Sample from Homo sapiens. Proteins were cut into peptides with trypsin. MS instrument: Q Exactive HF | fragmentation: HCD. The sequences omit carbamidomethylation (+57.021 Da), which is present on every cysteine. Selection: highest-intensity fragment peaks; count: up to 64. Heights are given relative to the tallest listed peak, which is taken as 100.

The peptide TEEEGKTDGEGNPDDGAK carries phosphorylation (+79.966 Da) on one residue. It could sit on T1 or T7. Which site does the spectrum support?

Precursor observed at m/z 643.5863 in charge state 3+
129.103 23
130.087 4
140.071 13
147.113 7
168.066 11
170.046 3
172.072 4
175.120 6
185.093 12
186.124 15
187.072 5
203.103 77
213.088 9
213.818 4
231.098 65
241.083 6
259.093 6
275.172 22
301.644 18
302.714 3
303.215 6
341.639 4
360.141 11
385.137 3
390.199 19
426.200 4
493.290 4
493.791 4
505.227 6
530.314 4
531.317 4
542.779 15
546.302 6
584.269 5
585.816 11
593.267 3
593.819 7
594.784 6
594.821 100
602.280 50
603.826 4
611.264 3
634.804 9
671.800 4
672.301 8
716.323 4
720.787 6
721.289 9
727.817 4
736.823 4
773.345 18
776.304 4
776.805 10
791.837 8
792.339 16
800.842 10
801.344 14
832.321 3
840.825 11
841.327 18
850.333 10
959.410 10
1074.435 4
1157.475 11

Looking at b2 at 231.098, b3 at 360.141 and y14++ at 720.787, the match is with T7, not with T1. Site: T7. Peptide: TEEEGKT(+79.97)DGEGNPDDGAK.

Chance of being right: 0.99
Peak assignments:
147.113  y1 +K
275.172  y3 +GA
390.199  y4 +D
505.227  y5 +D
602.280  y6 +P
301.644  y6++
716.323  y7 +N
773.345  y8 +G
959.410  y10 +GE
1074.435  y11 +D
720.787  y14++ +GKT(+79.97)
231.098  b2 +TE
360.141  b3 +E
129.103  y1-H2O
130.087  y1-NH3
584.269  y6-H2O
1157.475  y12-H3PO4
671.800  y14-H3PO4++
776.304  y15-H2O++
800.842  y16-H3PO4++
840.825  y16-H2O++
213.088  b2-H2O
721.289  b14-H3PO4++
203.103  a2
172.072  int(GN)
186.124  int(GK)
187.072  int(EG)
241.083  int(EE-H2O)
259.093  int(EE)
385.137  int(PDDG)
801.344  y16-H3PO4++ 13C
841.327  y16-H2O++ 13C